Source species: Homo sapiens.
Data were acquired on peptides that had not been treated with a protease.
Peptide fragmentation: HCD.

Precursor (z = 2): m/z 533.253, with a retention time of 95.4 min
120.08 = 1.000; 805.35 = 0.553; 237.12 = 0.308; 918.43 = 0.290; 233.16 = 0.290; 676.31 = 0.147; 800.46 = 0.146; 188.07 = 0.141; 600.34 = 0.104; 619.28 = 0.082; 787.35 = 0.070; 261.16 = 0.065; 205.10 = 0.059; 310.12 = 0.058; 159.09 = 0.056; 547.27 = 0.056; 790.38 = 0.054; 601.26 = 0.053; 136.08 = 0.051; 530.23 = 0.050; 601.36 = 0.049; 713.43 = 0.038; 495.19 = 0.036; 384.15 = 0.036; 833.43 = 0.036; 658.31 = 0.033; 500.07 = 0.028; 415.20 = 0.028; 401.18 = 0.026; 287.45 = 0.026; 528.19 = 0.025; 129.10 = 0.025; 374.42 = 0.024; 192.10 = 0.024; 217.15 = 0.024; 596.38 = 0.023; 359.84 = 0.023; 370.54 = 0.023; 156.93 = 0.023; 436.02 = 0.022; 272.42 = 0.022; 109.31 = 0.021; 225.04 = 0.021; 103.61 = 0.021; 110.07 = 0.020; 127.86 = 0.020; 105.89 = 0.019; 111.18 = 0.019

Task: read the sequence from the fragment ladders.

Taking the precursor at m/z 533.253 with its charge of 2+, we get a neutral mass of 1064.491 Da.

Reading from the C-terminal end, the y series starts at water plus a proton (19.018):
y1 205.10: +186.08 = W
y ion 547.27: +342.17 = a gap consistent with R + W
y ion 676.31: +129.04 = E
y ion 805.35: +129.04 = E
y ion 918.43: +113.08 = L/I
Final y -> MH+: 147.07 = F

For the b series, read from the N-terminus and start from a proton (1.007):
b2 261.16: +260.15 = a gap consistent with F + L/I
b ion 790.38: +529.22 = a stretch that the mass alone does not identify
What is left from the last b ion to MH+ less water: 257.11 = a gap consistent with A + W, or E + Q

Given the precursor mass, the b ion at 790.38 and the y ion at 547.27 break bonds that are 271.14 apart: a gap consistent with D + R
Given the precursor mass, the b ion at 790.38 and the y ion at 205.10 break bonds that are 71.03 apart: A

Reading, N- to C-terminus: FLEE<271.14>AW (unresolved stretches are given as masses). Each L may be isoleucine.

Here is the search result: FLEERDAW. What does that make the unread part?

271.14 = RD (calculated 271.128)
Calculated mass 1064.493 Da; observed 1064.491 Da.

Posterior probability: 98%
Interpreted peaks:
120.08: F immonium
805.35: y6
918.43: y7
233.16: a2
676.31: y5
787.35: y6-H2O
261.16: b2
205.10: y1
159.09: W immonium
547.27: y4
790.38: b6
530.23: y4-NH3
415.20: int. EER
401.18: int. ERD